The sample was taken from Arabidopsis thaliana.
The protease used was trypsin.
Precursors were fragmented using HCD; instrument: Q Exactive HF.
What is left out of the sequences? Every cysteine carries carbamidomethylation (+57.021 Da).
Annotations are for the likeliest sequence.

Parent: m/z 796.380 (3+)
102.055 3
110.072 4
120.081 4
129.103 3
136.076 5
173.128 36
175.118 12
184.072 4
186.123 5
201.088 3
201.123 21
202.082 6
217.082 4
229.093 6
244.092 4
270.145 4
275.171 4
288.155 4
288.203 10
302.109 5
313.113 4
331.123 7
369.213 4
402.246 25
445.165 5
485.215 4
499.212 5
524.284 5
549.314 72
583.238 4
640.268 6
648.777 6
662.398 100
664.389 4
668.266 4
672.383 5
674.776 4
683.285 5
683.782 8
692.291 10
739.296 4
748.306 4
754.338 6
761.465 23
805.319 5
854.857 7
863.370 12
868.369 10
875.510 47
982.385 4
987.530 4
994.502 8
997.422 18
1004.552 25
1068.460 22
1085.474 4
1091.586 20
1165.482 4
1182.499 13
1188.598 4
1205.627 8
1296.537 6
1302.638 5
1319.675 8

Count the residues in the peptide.
Residues: 21.

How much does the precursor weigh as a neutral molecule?
In daltons, 2386.118, from (m/z − 1.00728) × 3.

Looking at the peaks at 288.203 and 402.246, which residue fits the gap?
The gap comes to 114.043. The residue that fits is asparagine (N), residue mass 114.043.

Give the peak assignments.
* 175.118 = y1
* 288.203 = y2
* 402.246 = y3
* 549.314 = y4
* 662.398 = y5
* 761.465 = y6
* 875.510 = y7
* 1004.552 = y8
* 1091.586 = y9
* 1205.627 = y10
* 1319.675 = y11
* 201.123 = b2
* 288.155 = b3
* 524.284 = b5
* 754.338 = b7
* 997.422 = b9
* 499.212 = b9(2+)
* 1068.460 = b10
* 1182.499 = b11
* 1296.537 = b12
* 648.777 = b12(2+)
* 692.291 = b13(2+)
* 863.370 = b16(2+)
* 987.530 = y8-NH3
* 1188.598 = y10-NH3
* 1302.638 = y11-NH3
* 270.145 = b3-H2O
* 369.213 = b4-H2O
* 1165.482 = b11-NH3
* 583.238 = b11-NH3(2+)
* 640.268 = b12-NH3(2+)
* 683.285 = b13-H2O(2+)
* 683.782 = b13-NH3(2+)
* 748.306 = b14-NH3(2+)
* 805.319 = b15-NH3(2+)
* 854.857 = b16-NH3(2+)
* 173.128 = a2
* 184.072 = NS-H2O internal
* 201.088 = EA internal
* 202.082 = NS internal
* 217.082 = SE internal
* 229.093 = NN internal
* 244.092 = NE internal
* 313.113 = NSE-H2O internal
* 331.123 = NSE internal
* 445.165 = NNSE internal
* 102.055 = imm. E
* 110.072 = imm. H
* 120.081 = imm. F

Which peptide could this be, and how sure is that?
TVSVHDDNEANNSENVIFNLR
How sure: confident, 99%
Could also be: none found

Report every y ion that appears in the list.
y1, y2, y3, y4, y5, y6, y7, y8, y9, y10 and y11.